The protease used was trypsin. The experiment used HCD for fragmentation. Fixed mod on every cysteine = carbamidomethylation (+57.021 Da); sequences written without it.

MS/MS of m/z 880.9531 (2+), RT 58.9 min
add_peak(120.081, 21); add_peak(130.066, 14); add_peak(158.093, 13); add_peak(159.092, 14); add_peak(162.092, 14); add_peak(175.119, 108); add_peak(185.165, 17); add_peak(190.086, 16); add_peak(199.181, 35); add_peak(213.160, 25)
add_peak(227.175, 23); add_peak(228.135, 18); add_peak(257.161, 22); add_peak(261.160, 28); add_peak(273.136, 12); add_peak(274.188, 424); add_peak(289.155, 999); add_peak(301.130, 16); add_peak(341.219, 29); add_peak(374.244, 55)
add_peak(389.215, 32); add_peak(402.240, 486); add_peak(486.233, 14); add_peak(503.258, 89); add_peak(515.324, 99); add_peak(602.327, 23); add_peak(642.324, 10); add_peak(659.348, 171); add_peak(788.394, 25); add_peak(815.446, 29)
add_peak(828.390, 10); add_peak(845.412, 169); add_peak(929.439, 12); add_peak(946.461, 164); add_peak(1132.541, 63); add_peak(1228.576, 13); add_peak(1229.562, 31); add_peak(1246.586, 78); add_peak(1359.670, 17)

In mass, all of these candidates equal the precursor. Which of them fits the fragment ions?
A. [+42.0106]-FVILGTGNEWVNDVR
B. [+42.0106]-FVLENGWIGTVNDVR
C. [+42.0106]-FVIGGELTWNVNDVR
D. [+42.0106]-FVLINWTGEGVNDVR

[+42.0106]-FVLINWTGEGVNDVR, option D. Matched b and y ions: 12 for A, 9 for B, 9 for C and 17 for D.

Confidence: 99%
Explained peaks:
289.155 b(2)
402.240 b(3)
274.188 y(2)
659.348 y(6)
845.412 y(8)
946.461 y(9)
175.119 y(1)
515.324 b(4)
503.258 y(4)
1246.586 y(11)
1132.541 y(10)
374.244 a(3)
199.181 internal LI-CO
389.215 y(3)
1229.562 y(11)-NH3
815.446 b(6)
341.219 internal LIN
261.160 a(2)
788.394 y(7)
213.160 internal VL
227.175 internal LI
602.327 y(5)
257.161 y(2)-NH3
120.081 imm F
228.135 internal IN
185.165 internal VL-CO
1359.670 y(12)
301.130 internal NW
190.086 b(1)
486.233 y(4)-NH3
159.092 imm W
162.092 a(1)
1228.576 y(11)-H2O
158.093 y(1)-NH3
273.136 internal NW-CO
929.439 y(9)-NH3
642.324 y(6)-NH3
828.390 y(8)-NH3